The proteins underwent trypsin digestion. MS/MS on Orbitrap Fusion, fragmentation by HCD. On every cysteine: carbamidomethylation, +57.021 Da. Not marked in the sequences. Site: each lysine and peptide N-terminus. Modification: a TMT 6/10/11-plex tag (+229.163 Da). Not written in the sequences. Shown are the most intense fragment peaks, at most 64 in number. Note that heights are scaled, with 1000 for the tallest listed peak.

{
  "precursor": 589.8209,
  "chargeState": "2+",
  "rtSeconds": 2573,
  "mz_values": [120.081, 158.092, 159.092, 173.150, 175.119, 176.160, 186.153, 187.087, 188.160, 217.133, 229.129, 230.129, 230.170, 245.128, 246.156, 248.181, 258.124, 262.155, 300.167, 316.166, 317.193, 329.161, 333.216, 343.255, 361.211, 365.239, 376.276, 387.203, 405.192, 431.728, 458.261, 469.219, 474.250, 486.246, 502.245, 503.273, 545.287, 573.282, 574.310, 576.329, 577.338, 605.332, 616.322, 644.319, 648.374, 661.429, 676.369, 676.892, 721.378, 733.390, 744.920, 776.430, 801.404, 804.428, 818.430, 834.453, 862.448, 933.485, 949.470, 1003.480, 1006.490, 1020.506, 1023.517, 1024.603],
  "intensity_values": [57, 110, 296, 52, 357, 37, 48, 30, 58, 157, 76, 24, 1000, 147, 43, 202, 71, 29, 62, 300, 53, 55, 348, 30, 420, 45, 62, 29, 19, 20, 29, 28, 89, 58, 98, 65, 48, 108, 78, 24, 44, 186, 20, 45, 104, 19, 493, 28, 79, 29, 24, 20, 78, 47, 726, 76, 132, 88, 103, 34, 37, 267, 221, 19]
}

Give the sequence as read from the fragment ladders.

Precursor m/z 589.8209 at 2+ works out to 1177.627 Da neutral mass.

y ions read from the C-terminal end; the starting point is water plus a proton (19.018):
y1 175.119: +156.101 = R
y2 246.156: +71.037 = A
y3 317.193: +71.037 = A
y4 503.273: +186.080 = W
y5 574.310: +71.037 = A
y6 721.378: +147.068 = F
y7 818.430: +97.052 = P
Delta mass, final y ion to intact peptide (MH+): 360.20 = M with the terminal +229.16

We read the b series from the N-terminus, starting from a proton (1.007):
b1 361.211: +360.204 = M with the terminal +229.16
b2 458.261: +97.050 = P
b3 605.332: +147.071 = F
b4 676.369: +71.037 = A
b5 862.448: +186.079 = W
b6 933.485: +71.037 = A
(MH+ - H2O) less the final b ion: 227.14 = possibly A + R, or L/I + N, or Q + V (order not shown)

With a calculated mass of 1177.627 Da, MPFAWAAR is the matched peptide.

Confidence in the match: confident, 99%
Identified fragments: [(120.081, "F immonium"), (158.092, "y(1)-NH3"), (159.092, "W immonium"), (175.119, "y(1)"), (217.133, "int(PF-CO)"), (229.129, "y(2)-NH3"), (230.129, "int(AW-CO)"), (230.170, "intact tag"), (245.128, "int(PF)"), (246.156, "y(2)"), (258.124, "int(AW)"), (300.167, "y(3)-NH3"), (316.166, "int(PFA)"), (317.193, "y(3)"), (329.161, "int(AWA)"), (333.216, "a(1)"), (361.211, "b(1)"), (405.192, "int(FAW)"), (458.261, "b(2)"), (486.246, "y(4)-NH3"), (502.245, "int(PFAW)"), (503.273, "y(4)"), (573.282, "int(PFAWA)"), (574.310, "y(5)"), (577.338, "a(3)"), (605.332, "b(3)"), (644.319, "int(PFAWAA)"), (648.374, "a(4)"), (676.369, "b(4)"), (721.378, "y(6)"), (801.404, "y(7)-NH3"), (818.430, "y(7)"), (834.453, "a(5)"), (862.448, "b(5)"), (933.485, "b(6)")]